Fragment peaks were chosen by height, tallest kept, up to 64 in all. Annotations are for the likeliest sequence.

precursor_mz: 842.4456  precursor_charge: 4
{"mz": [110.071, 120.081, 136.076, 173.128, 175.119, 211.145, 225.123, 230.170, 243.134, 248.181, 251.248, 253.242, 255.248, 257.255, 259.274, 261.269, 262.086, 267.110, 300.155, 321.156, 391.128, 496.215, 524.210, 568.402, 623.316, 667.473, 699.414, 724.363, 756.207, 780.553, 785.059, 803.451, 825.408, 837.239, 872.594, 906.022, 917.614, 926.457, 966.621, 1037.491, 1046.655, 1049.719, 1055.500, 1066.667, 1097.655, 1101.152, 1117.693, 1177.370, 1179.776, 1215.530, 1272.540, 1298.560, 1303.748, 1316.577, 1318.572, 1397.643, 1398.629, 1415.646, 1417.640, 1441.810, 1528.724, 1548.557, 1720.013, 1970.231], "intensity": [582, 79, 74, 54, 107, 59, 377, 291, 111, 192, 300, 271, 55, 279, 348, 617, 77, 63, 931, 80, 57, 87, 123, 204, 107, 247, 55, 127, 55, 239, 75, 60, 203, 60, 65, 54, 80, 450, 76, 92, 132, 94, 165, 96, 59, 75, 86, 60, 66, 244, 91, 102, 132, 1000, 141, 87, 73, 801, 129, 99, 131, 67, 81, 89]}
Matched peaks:
mz,ion
1316.577,y11
300.155,b3
1415.646,y12
110.071,Imm-H
926.457,y8
225.123,b2-H2O
230.170,tag ion
667.473,int. VPIK[+229.1629]
1215.530,y10
780.553,int. PIK[+229.1629]VL
568.402,int. PIK[+229.1629]
825.408,y7
1055.500,y9
1528.724,y13
724.363,y6
243.134,b2
623.316,y5
175.119,y1
1298.560,y11-H2O
1037.491,y9-H2O
1397.643,y12-H2O
321.156,y2-NH3
917.614,int. PIK[+229.1629]VLH
262.086,int. TC[+57.0215]
966.621,b7
136.076,Imm-Y
1398.629,y12-NH3
267.110,int. HE
211.145,int. PI
391.128,int. TC[+57.0215]E
Match: [+42.0106]-SIGVPIK[+229.1629]VLHEAEGHIVTC[+57.0215]ETTTGEVYR
ID confidence: probable
Mods: acetylation on the N-terminus, a TMT 6/10/11-plex tag on K7 and carbamidomethylation on C19
Chemical formula: C145[13C]4H241N38[15N]O47S
Precursor error: +1.2 ppm
Backbone bonds with an ion: 13 of 27
Measured neutral mass: 3365.753 Da

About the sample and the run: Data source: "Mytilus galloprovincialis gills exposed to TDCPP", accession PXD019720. Biological source: Mytilus galloprovincialis. Digested with trypsin. Instrument | LTQ Orbitrap Elite.